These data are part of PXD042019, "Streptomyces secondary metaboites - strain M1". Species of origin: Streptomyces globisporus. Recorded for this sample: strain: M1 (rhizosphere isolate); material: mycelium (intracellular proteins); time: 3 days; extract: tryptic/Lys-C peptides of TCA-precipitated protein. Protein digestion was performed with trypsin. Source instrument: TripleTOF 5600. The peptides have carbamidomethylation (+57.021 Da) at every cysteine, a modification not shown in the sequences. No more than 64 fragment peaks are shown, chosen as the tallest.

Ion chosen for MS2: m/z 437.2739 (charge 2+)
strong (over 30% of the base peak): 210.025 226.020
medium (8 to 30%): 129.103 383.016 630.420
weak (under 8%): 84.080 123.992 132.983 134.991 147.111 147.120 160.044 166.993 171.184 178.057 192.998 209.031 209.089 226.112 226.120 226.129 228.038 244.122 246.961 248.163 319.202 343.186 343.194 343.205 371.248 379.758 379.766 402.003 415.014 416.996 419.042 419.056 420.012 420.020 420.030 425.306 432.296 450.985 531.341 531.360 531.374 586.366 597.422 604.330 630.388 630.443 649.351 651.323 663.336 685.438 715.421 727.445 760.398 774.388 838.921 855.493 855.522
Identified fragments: 129.103 -> y1-H2O | 630.420 -> y6 | 248.163 -> y2 | 531.341 -> y5 | 343.194 -> b3 | 379.758 -> y7^2+ | 84.080 -> imm(K-NH3) | 226.120 -> b2-H2O | 147.111 -> y1 | 371.248 -> y7-NH3^2+ | 727.445 -> b7 | 319.202 -> y3
Top hit: DKVVLATK (prob. 0.90)
Mods: none | Molecular formula: C39H72N10O12 | Monoisotopic mass: 872.5331 Da | Explained intensity: 13% | Observed mass: 872.533 Da | Residues whose order the peaks leave open: V4-L5